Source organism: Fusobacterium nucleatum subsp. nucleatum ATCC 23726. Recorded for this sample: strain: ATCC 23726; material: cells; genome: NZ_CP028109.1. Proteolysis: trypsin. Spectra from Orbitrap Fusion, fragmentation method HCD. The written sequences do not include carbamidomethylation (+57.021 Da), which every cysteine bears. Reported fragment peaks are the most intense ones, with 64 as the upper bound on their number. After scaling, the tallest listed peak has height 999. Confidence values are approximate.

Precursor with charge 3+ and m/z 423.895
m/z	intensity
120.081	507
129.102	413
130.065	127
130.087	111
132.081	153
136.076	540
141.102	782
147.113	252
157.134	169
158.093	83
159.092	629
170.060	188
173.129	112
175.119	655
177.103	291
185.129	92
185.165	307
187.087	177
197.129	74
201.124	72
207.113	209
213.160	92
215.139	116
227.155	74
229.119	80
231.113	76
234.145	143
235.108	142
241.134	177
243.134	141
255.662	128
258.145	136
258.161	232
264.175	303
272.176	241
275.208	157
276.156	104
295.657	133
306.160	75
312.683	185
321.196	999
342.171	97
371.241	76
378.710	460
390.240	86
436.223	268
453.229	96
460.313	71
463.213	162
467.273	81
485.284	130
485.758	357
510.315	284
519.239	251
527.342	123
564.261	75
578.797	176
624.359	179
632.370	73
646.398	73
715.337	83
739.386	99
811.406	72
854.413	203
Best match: IWVN(+0.98)DNPVRR [firm, 99%]
Modifications: deamidation on N4 | Theoretical neutral mass: 1268.6626 Da | Cleavages seen: 7 of 9 | From protein: ABC transporter, substrate-binding protein, family 5 (oppA3, D5RBV3) | Species: Fusobacterium nucleatum
Ion assignments: 175.12 -> y1 | 527.34 -> y4 | 264.18 -> y4^2+ | 321.20 -> y5^2+ | 378.71 -> y6^2+ | 436.22 -> y7^2+ | 485.76 -> y8^2+ | 578.80 -> y9^2+ | 158.09 -> y1-NH3 | 510.32 -> y4-NH3 | 255.66 -> y4-NH3^2+ | 624.36 -> y5-NH3 | 312.68 -> y5-NH3^2+ | 739.39 -> y6-NH3 | 854.41 -> y7-NH3 | 272.18 -> a2 | 371.24 -> a3 | 197.13 -> internal PV | 467.27 -> internal NPVR | 159.09 -> imm. W